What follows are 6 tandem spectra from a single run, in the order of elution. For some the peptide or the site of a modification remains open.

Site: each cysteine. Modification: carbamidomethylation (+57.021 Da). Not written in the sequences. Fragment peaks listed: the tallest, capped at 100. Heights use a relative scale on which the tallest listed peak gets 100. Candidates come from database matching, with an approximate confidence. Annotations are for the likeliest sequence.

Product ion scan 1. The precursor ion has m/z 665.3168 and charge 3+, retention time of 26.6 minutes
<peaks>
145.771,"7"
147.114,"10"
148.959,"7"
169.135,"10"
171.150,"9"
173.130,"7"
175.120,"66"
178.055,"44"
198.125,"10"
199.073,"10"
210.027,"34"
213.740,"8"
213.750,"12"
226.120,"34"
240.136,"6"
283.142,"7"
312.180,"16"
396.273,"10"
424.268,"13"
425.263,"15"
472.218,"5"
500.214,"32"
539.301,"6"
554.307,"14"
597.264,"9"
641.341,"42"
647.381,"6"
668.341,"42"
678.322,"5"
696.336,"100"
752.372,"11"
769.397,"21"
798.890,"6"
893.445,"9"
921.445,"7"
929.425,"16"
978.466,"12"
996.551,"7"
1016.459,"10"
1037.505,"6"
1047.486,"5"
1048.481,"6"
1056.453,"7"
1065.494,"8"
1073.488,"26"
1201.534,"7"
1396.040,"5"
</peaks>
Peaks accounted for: 696.336 b6, 175.120 y1, 668.341 a6, 641.341 y5, 226.120 PQ internal, 500.214 b4, 1073.488 y9, 769.397 y6, 312.180 y2, 929.425 y7, 425.263 y3, 554.307 y4, 424.268 ARPV internal, 978.466 b9, 752.372 y6-NH3, 1016.459 y8, 198.125 PQ-CO internal, 597.264 b5, 893.445 a8, 1065.494 b10, 283.142 PQG internal, 921.445 b8, 1056.453 y9-NH3, 1201.534 y10, 1037.505 a10, 1048.481 b10-NH3, 472.218 a4, 1047.486 b10-H2O, 678.322 b6-H2O
Proposed peptide: [+27.9949]-EDARPVPQGSCQSELHR
Reliability: probable, 85%
Alternatives: none of these [outside chance, 15%]
Calculated mass: 1992.9072 Da
Share of listed intensity explained: 73%
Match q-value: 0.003

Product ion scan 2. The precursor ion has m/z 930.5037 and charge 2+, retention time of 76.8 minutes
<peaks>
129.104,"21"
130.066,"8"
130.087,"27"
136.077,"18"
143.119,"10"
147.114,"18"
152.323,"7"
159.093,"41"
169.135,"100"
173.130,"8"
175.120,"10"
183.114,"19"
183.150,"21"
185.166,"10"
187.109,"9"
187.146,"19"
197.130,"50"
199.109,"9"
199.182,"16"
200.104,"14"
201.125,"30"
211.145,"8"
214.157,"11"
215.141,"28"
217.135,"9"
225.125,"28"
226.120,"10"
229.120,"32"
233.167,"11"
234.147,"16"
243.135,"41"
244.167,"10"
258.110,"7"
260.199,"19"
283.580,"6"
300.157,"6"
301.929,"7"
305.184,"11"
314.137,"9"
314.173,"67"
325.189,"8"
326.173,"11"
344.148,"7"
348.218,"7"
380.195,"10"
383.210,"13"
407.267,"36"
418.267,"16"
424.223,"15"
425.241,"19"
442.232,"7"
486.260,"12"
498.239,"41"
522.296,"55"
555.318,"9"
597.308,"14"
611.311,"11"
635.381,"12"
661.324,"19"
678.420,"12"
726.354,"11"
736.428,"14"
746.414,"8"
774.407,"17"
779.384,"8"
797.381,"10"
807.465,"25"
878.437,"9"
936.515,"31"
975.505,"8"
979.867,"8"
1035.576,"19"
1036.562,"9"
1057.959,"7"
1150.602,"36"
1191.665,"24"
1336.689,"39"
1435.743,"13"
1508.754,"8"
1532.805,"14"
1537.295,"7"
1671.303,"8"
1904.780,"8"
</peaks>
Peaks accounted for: 522.296 y4, 159.093 W immonium, 498.239 PVWD internal, 1336.689 y11, 1150.602 y10, 407.267 y3, 229.120 b2, 936.515 y8, 201.125 a2, 130.087 y1-NH3, 807.465 y7, 129.104 y1-H2O, 260.199 y2, 425.241 b4, 1035.576 y9, 147.114 y1, 597.308 PVWDV internal, 736.428 y6, 1532.805 y13, 383.210 PVW internal, 1435.743 y12, 635.381 y5, 726.354 PVWDVE internal, 344.148 DVE internal, 300.157 VEA internal
Proposed peptide: LDVPVWDVEATLN[+0.9840]FLK
Reliability: secure, 99%
Calculated mass: 1858.9717 Da
Share of listed intensity explained: 40%
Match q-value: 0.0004

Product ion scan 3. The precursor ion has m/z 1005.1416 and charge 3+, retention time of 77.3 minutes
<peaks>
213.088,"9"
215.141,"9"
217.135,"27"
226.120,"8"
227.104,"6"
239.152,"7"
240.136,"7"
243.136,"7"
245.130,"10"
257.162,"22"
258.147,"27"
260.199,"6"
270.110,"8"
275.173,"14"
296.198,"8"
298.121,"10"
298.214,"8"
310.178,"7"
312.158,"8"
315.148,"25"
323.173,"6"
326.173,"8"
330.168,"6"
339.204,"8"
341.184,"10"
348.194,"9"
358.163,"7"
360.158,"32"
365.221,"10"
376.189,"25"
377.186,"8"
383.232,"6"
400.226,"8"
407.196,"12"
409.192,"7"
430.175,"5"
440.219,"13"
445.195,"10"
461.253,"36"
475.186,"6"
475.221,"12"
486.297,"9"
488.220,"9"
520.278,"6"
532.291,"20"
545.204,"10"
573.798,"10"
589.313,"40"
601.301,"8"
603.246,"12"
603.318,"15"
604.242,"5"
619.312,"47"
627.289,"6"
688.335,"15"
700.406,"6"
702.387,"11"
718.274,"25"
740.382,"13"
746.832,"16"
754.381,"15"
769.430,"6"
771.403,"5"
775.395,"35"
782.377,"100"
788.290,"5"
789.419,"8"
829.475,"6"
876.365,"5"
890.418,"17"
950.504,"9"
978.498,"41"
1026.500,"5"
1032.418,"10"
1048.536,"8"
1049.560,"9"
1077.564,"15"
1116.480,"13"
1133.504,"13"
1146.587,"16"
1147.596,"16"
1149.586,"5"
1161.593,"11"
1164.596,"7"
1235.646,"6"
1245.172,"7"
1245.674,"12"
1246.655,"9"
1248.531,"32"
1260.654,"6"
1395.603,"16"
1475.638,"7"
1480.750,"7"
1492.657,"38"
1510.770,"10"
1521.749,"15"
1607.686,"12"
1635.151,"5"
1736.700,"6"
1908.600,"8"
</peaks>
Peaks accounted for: 782.377 b6, 619.312 b5, 978.498 b8, 589.313 y5, 1492.657 y12, 461.253 y3, 775.395 y6, 1248.531 y10, 360.158 DPF internal, 217.135 PF-CO internal, 258.147 y2-NH3, 376.189 b3, 718.274 PFDQDD internal, 315.148 WQ internal, 257.162 y2-H2O, 532.291 y4, 890.418 y7, 746.832 y12++, 1395.603 y11, 1147.596 b10-H2O 13C, 1146.587 b10-H2O, 754.381 a6, 1077.564 b9, 1521.749 b13, 275.173 y2, 1116.480 y9-NH3, 1133.504 y9, 440.219 b7++, 603.246 PFDQD internal, 407.196 KDY internal, 475.221 DYPV internal, 1607.686 y13, 573.798 b10-H2O++, 545.204 QDDW internal, 245.130 PF internal, 445.195 SIED internal, 348.194 a3, 215.141 IE-CO internal, 488.220 PFDQ internal, 950.504 a8, 213.088 DP internal, 312.158 SIE-H2O internal, 601.301 b5-H2O, 296.198 PVV internal, 243.136 IE internal, 358.163 IED internal, 1475.638 y12-NH3, 1164.596 b10, 1260.654 b11-NH3, 383.232 PVVS internal, 475.186 DPFD internal, 520.278 IKDY internal, 330.168 SIE internal, 430.175 DWGA internal
Proposed peptide: [+27.9949]-SFIKDYPVVSIEDPFDQDDWGAWQK
Reliability: favoured, 80%
Alternatives: S[+27.9949]FIKDYPVVSIEDPFDQDDWGAWQK [outside chance, 10%]

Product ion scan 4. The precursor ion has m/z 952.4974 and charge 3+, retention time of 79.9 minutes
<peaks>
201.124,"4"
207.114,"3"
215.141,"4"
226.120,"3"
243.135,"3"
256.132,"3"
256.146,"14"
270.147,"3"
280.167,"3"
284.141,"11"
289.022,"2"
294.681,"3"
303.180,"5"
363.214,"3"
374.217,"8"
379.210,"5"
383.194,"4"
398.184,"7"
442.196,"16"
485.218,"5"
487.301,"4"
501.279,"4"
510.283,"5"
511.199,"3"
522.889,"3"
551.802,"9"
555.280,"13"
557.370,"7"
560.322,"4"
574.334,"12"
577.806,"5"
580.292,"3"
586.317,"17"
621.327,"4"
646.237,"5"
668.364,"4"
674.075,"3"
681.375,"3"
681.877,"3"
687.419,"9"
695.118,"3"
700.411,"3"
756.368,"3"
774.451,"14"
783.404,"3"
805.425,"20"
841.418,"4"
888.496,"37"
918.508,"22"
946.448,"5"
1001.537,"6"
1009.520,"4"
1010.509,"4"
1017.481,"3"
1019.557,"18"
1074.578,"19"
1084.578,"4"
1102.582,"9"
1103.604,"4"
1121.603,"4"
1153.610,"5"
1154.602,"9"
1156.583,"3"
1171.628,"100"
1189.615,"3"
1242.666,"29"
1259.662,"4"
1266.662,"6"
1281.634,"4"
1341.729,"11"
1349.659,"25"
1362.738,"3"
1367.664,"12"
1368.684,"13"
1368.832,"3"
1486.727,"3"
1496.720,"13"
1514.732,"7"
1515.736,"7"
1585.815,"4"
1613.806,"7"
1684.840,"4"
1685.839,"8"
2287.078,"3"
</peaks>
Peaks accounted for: 1171.628 y10, 888.496 y8, 1242.666 y11, 1349.659 b12-H2O, 918.508 b8, 805.425 b7, 1074.578 y9, 1019.557 b9, 586.317 y10++, 442.196 b4, 774.451 y7, 256.146 PW-CO internal, 1496.720 b13-H2O, 555.280 b5, 1367.664 b12, 574.334 y5, 284.141 PW internal, 1341.729 y12, 551.802 b10-H2O++, 687.419 y6, 1154.602 y10-NH3, 1685.839 b15 13C, 374.217 y3, 1515.736 b13 13C, 1613.806 b14, 1514.732 b13, 398.184 PWN internal, 577.806 y10-NH3++, 1153.610 y10-H2O, 303.180 y2, 485.218 PWNS internal, 510.283 b9++, 487.301 y4, 1684.840 b15, 668.364 b6, 201.124 SL internal, 501.279 b9-H2O++, 1585.815 a14, 215.141 IT internal, 270.147 b2
Proposed peptide: [+27.9949]-LQDGLLHITTCSFVAPWNSLSLAQR
Reliability: probable, 90%
Calculated mass: 2854.4436 Da
Share of listed intensity explained: 76%
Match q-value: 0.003

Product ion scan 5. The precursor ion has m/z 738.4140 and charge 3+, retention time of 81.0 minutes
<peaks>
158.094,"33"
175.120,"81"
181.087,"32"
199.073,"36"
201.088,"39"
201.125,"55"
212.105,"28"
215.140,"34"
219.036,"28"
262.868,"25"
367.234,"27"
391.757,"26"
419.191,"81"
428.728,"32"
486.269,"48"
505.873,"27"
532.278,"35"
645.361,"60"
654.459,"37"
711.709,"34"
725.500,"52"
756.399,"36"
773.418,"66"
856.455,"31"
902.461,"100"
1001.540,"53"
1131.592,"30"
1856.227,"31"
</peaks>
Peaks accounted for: 902.461 y7, 419.191 y3, 175.120 y1, 773.418 y6, 645.361 y5, 201.125 SL internal, 1001.540 y8, 725.500 b7, 201.088 EA internal, 654.459 b6, 756.399 y6-NH3, 532.278 y4, 158.094 y1-NH3
Proposed peptide: KIVSLLAASEAEVEQLLS[+27.9949]ER
Reliability: uncertain, 40%
Alternatives: none of these [uncertain, 60%]

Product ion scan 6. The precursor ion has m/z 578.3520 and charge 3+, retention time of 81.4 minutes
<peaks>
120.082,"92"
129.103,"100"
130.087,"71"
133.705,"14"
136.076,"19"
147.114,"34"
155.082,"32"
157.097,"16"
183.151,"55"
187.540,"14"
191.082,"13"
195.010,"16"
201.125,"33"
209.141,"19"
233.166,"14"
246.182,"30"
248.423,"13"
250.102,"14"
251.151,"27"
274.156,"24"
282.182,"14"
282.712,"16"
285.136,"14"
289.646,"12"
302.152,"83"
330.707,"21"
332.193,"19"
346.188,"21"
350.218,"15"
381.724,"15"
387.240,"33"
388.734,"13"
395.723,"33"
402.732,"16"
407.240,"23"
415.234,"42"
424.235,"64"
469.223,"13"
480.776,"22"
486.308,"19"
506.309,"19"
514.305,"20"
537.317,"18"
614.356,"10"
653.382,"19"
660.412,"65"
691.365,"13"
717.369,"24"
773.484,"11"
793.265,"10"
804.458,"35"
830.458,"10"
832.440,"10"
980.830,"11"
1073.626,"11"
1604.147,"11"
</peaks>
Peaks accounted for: 129.103 a1, 120.082 F immonium, 302.152 PGF internal, 130.087 y1-NH3, 660.412 y6, 424.235 b7++, 415.234 b7-H2O++, 147.114 y1, 395.723 b6++, 155.082 PG internal, 246.182 y2, 251.151 LH internal, 407.240 b3, 480.776 b8++, 330.707 y6++, 514.305 PGFLV internal, 506.309 b4, 653.382 b5, 537.317 b9++, 157.097 b1, 350.218 LHV internal, 285.136 FH internal, 282.182 y5++, 1073.626 b9, 773.484 y7, 614.356 b11++
Proposed peptide: [+43.0058]-ILHVFHGLLPGFLVK
Reliability: probable, 85%
Alternatives: none of these [outside chance, 15%]
Calculated mass: 1732.0188 Da
Share of listed intensity explained: 62%
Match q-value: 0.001

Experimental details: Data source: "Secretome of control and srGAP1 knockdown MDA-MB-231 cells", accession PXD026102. Biological source: Homo sapiens. The study asks how knockdown of the Rho GTPase-activating protein srGAP1 changes the proteins secreted by MDA-MB-231 breast cancer cells, in relation to metastasis. Conditioned media from control and srGAP1 shRNA knockdown cells were compared by label-free proteomics, with three biological replicates each measured in technical duplicate. Experimental condition: strain: MDA-MB-231; material: conditioned medium (secretome); health: breast cancer; time: 48 h conditioning. The proteins were cleaved with trypsin. For these measurements the instrument was Q Exactive HF.